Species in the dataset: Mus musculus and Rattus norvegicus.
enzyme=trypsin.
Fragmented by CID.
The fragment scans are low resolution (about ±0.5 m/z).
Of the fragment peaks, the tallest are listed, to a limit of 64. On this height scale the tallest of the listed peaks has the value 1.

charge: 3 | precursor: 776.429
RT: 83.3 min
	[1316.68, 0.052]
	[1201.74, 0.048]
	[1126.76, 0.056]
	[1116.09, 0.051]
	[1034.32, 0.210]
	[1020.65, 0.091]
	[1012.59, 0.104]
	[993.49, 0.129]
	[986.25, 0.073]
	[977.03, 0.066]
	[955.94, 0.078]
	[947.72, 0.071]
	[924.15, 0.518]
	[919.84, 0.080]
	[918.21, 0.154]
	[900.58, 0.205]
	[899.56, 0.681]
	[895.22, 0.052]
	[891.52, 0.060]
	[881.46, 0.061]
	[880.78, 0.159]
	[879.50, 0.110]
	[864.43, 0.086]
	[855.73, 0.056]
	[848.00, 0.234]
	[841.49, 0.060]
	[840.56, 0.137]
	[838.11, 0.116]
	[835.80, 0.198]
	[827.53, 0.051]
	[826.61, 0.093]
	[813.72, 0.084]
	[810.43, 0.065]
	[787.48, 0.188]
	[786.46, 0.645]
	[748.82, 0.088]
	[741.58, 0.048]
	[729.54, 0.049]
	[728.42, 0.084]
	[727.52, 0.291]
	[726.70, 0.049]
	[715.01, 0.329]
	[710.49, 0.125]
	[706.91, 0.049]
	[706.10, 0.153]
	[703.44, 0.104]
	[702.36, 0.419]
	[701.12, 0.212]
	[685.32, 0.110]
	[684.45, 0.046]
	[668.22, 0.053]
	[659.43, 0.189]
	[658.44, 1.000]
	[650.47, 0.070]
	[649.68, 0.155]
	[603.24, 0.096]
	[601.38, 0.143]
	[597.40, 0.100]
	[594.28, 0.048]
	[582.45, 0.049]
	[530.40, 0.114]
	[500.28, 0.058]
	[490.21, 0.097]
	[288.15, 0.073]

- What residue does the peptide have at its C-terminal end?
  Residue: arginine (R).

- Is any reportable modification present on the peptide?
  None.

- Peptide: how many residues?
  20 amino acid residues.

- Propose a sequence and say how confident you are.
  PYNDLVKEELNIIQGALELR
Match probability: 0.99
Lower-ranked matches: none close

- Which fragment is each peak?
  288.15 -> y2, 530.40 -> y4, 601.38 -> y5, 658.44 -> y6, 786.46 -> y7, 899.56 -> y8, 1012.59 -> y9, 1126.76 -> y10, 813.72 -> y14^2, 919.84 -> y16^2, 977.03 -> y17^2, 1034.32 -> y18^2, 1116.09 -> y19^2, 490.21 -> b4, 603.24 -> b5, 702.36 -> b6, 1201.74 -> b10, 715.01 -> b12^2, 835.80 -> b14^2, 864.43 -> b15^2, 955.94 -> b17^2, 1020.65 -> b18^2, 881.46 -> y8-H2O, 706.10 -> b12-H2O^2, 826.61 -> b14-H2O^2, 685.32 -> b6-NH3 or y12^2, 659.43 -> y6 iso1, 703.44 -> b6 iso1, 787.48 -> y7 iso1, 900.58 -> y8 iso1

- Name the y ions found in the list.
  y2, y4, y5, y6, y7, y8, y9, y10, y14, y16, y17, y18 and y19.

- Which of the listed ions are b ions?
  b4, b5, b6, b10, b12, b14, b15, b17 and b18.